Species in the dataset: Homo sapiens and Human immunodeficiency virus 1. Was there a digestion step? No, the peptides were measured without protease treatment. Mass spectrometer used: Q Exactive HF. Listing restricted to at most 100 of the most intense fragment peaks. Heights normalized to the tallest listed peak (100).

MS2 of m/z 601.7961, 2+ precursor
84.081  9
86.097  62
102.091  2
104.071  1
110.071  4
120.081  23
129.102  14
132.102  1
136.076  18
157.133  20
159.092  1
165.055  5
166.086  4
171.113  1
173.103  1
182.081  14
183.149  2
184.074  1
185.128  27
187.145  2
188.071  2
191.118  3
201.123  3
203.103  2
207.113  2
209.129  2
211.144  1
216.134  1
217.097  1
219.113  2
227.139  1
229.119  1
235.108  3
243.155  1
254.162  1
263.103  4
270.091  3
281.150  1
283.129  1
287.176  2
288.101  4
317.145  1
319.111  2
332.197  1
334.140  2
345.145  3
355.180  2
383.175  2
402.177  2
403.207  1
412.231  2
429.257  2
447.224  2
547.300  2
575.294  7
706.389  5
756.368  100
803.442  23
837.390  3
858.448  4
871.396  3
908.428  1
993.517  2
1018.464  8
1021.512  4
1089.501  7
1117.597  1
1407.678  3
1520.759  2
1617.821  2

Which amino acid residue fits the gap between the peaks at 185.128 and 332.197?
The observed gap, 147.069, agrees with the residue mass of phenylalanine (F), 147.068.

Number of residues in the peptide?
A total of 10 residues.

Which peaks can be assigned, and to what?
| m/z | ion |
|---|---|
| 182.081 | y1 +Y |
| 345.145 | y2 +Y |
| 756.368 | y6 |
| 871.396 | y7 +D |
| 1018.464 | y8 +F |
| 1089.501 | y9 +A |
| 185.128 | b2 +IA |
| 332.197 | b3 +F |
| 447.224 | b4 +D |
| 858.448 | b8 |
| 1021.512 | b9 +Y |
| 157.133 | a2 |
| 993.517 | a9 |
| 191.118 | int AF-28 |
| 207.113 | int AY-28 |
| 219.113 | int AF |
| 235.108 | int AY |
| 254.162 | int PR |
| 263.103 | int FD |
| 334.140 | int AFD |
| 412.231 | int PRSA |
| 575.294 | int PRSAY |
| 86.097 | imm L/I |
| 120.081 | imm F |
| 136.076 | imm Y |

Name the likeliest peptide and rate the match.
IAFDPRSAYY
Estimated confidence: 0.99

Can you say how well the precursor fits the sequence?
Theoretical m/z = 601.7957, thus error = +0.7 ppm.

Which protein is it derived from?
Serine/threonine-protein kinase PDIK1L (PDIK1L, Q8N165, Homo sapiens), residues 105 to 114.

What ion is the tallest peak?
Peak m/z 756.368 -> y6: the last 6 residues (PRSAYY), charge 1+.